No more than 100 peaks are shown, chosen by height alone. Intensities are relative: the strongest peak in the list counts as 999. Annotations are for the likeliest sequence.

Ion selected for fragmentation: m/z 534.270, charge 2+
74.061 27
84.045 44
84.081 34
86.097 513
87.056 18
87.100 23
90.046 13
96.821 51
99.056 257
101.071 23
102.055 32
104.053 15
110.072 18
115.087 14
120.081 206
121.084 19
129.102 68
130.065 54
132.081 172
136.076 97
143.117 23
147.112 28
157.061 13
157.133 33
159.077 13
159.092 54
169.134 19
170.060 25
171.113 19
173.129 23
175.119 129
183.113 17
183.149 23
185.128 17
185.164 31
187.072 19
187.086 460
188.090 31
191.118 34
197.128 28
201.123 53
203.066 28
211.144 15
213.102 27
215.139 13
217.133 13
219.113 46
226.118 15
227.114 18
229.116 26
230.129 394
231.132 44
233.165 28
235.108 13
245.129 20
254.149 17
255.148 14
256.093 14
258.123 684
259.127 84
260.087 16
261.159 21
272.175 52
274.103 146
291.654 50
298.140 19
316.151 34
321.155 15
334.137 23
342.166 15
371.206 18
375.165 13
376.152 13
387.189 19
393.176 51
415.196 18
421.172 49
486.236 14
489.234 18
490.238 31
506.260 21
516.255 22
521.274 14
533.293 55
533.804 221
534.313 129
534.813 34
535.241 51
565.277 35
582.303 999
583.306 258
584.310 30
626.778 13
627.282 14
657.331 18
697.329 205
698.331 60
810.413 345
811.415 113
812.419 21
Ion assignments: 175.119 = y1 | 582.303 = y4 | 291.654 = y4^2 | 697.329 = y5 | 810.413 = y6 | 258.123 = b2 | 371.206 = b3 | 486.236 = b4 | 321.155 = y2-NH3 | 490.238 = y7-NH3^2 | 565.277 = b5-H2O | 230.129 = a2 | 201.123 = internal ID-CO | 217.133 = internal PF-CO | 229.116 = internal ID | 245.129 = internal PF | 415.196 = internal WID | 86.097 = imm(L/I) | 120.081 = imm(F) | 136.076 = imm(Y) | 159.092 = imm(W) | 87.100 = imm(L/I)+i | 121.084 = imm(F)+i | 231.132 = a2+i | 259.127 = b2+i | 583.306 = y4+i | 584.310 = y4+2i | 698.331 = y5+i | 811.415 = y6+i | 812.419 = y6+2i
Best candidate: AWIDPFYR
Confidence: fairly high
Calculated mass: 1066.5236 Da
Cleavages seen: 4 of 7
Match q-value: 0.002
Specificity: one end was not made by the enzyme

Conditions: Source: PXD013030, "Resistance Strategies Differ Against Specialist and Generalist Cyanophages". Sample details: organism: Synechococcus; treatment: uninfected. Cleaved with trypsin. The instrument was Q Exactive, and the fragmentation method was HCD.